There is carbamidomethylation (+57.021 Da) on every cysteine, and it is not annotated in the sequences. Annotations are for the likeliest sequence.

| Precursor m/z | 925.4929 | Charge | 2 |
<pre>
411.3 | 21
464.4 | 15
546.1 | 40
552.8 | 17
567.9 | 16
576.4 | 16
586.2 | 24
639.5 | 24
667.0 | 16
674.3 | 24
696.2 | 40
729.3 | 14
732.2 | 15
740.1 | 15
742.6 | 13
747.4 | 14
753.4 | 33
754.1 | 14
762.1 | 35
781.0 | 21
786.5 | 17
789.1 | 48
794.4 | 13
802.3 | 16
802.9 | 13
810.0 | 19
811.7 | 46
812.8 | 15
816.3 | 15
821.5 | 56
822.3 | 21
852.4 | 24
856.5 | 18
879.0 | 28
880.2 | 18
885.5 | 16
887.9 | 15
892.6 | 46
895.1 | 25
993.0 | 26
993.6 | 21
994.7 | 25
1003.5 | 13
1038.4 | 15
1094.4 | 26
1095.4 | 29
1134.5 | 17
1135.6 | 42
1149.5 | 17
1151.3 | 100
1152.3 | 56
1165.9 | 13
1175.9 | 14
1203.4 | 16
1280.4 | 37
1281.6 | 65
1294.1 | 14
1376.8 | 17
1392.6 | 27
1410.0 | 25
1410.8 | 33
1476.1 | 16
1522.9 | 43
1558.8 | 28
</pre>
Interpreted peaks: 546.1 is y4 | 674.3 is y5 | 821.5 is y6 | 892.6 is y7 | 993.6 is y8 | 1094.4 is y9 | 1151.3 is y10 | 576.4 is y10++ | 1280.4 is y11 | 1522.9 is y13 | 762.1 is y13++ | 811.7 is y14++ | 1134.5 is y10-NH3 | 1392.6 is y12-NH3 | 822.3 is y6 isotope | 1152.3 is y10 isotope
Top candidate: EVVLEEGTTAFKNWVK
Probability: 99%
Mods: none
Formula: C85H132N20O26
Share of listed intensity explained: 37%
Cleavages seen: 10 of 15
Protein match: Platelet glycoprotein 4 (Cd36, Q08857)
Protein positions: 41-56
Neutral mass: 1848.971 Da
Stretches of unproven order: E1-V2, L4-E5, N13-K16

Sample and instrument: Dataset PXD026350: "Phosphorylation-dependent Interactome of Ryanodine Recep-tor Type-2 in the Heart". The origin of the sample is Mus musculus. The study maps proteins that bind the cardiac ryanodine receptor RyR2 in mouse ventricles and asks how phosphorylation at serine 2814 changes these interactions. Wild-type ventricular lysates were pulled down with anti-RyR2 antibody, IgG isotype control or beads only. Parallel anti-RyR2 pull-downs were done from wild-type, S2814A (non-phosphorylatable) and S2814D (phosphomimetic) knock-in mice. Sample details: material: heart ventricle lysate. The proteins were cleaved with trypsin. Fragment spectra were generated by CID and measured on LTQ Orbitrap Discovery. MS2 resolution: low (0.5 m/z tolerance).